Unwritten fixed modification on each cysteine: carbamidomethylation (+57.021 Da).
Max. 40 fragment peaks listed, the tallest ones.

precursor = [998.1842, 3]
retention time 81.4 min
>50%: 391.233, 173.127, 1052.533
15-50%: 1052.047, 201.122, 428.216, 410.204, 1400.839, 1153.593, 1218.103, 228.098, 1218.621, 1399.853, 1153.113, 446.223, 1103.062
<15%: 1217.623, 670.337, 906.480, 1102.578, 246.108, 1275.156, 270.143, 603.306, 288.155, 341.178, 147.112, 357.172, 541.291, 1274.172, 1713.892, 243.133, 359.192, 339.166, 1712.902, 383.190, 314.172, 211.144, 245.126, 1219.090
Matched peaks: 147.112 is y1, 173.127 is a2, 201.122 is b2, 228.098 is internal SSA-H2O, 243.133 is internal LE, 245.126 is internal FP, 246.108 is internal SSA, 270.143 is b3-H2O, 288.155 is b3, 314.172 is internal ALE, 357.172 is b4-H2O, 359.192 is internal LSSA, 391.233 is y3, 428.216 is b5-H2O, 446.223 is b5, 541.291 is b6-H2O, 603.306 is y5, 670.337 is b7-H2O, 906.480 is y7, 1052.047 is y18^2, 1102.578 is y19^2, 1153.113 is y20^2, 1217.623 is y21^2, 1274.172 is y22^2
Call: SLSSALETTPGSLLSDLWLDRFPDPFK - 0.90
Modifications: none
Monoisotopic mass: 2991.5230 Da
Matched intensity: 65%
Bond coverage: 11 of 26
Measured neutral mass: 2991.531 Da
Residues whose order the peaks leave open: S1-L2, S4-A5, P10-D20, R21-F22, P23-D24, P25-F26

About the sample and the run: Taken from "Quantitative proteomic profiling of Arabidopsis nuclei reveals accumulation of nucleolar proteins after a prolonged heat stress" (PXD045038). The sample analysed here came from Arabidopsis thaliana. Sample details: strain: Col-0; material: seedling nuclei; time: 15-day-old seedlings; medium: MS medium with 1% sucrose; extract: nuclear protein extract. Proteins were proteolysed with trypsin. MS/MS acquired on Q Exactive Plus.